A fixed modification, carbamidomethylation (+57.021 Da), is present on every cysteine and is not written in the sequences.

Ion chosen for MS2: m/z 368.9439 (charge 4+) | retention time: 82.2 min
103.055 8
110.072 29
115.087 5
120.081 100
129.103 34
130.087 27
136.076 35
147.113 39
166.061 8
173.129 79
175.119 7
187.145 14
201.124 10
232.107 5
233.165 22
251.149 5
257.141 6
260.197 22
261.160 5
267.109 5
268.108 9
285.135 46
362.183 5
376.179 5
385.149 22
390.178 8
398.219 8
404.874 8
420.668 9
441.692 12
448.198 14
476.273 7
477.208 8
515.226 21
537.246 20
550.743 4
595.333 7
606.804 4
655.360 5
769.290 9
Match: FIHESHYDALLK
Match confidence: near certain
Lower-ranked matches: n/a
Modifications: none
Calculated mass: 1471.7460 Da
Mass error: +0.4 ppm
Protein's organism: Gallus gallus
Observed mass: 1471.746 Da
Stretches of unproven order: F1-I2, E4-H6, Y7-D8
Peak identities:
Imm-H: 110.072
Imm-F: 120.081
y1-H2O: 129.103
y1-NH3: 130.087
Imm-Y: 136.076
y1: 147.113
y3++: 187.145
a2: 233.165
IH internal: 251.149
y2: 260.197
b2: 261.160
HE internal: 267.109
b6++: 376.179
b3: 398.219
y10+++: 404.874
b8++: 515.226
b9++: 550.743
y10++: 606.804

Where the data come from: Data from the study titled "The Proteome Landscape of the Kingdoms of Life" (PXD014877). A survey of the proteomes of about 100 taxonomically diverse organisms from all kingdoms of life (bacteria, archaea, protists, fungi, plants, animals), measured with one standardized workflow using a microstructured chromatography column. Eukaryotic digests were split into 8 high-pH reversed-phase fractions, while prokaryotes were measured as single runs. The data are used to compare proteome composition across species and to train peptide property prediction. Sample conditions: organism: Gallus gallus; fraction: high-pH fraction 7. Protein cleavage by trypsin. Spectra were acquired by HCD fragmentation; the instrument was Q Exactive.